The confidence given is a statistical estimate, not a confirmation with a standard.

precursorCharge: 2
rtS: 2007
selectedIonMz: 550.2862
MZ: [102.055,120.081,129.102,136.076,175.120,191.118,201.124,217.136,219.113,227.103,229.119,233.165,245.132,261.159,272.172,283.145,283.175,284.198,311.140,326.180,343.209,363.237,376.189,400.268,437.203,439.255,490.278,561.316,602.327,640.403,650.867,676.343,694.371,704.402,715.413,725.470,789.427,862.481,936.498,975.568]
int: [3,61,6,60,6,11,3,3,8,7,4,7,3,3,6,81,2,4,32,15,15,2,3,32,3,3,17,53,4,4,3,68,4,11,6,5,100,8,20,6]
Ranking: {"YFLDAFPAR": "99%"}
Modified residues: none
Molecular formula: C54H74N12O13
Error: +7.3 ppm
Species: Methanococcus maripaludis
Measured neutral mass: 1098.558 Da
Termini: one end was not made by the enzyme
Order not fixed by the main ion series: P7-A8
Peak identities:
120.081	imm. F
136.076	imm. Y
175.120	y1
191.118	internal AF-CO
201.124	internal LD-CO
219.113	internal AF
229.119	internal LD
233.165	internal FL-CO
261.159	internal FL
283.145	a2
311.140	b2
326.180	y3-NH3
343.209	y3
376.189	internal FLD
490.278	y4
561.316	y5
676.343	y6
789.427	y7
936.498	y8

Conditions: The study covers Nitratidesulfovibrio vulgaris str. Hildenborough and Methanococcus maripaludis S2. Sample conditions: treatment: monoculture; material: whole cells; medium: CCMA medium, anaerobic, 37 °C; time: stationary phase. The digestion used trypsin. Mass spectrometer Orbitrap Exploris 480, fragmentation HCD.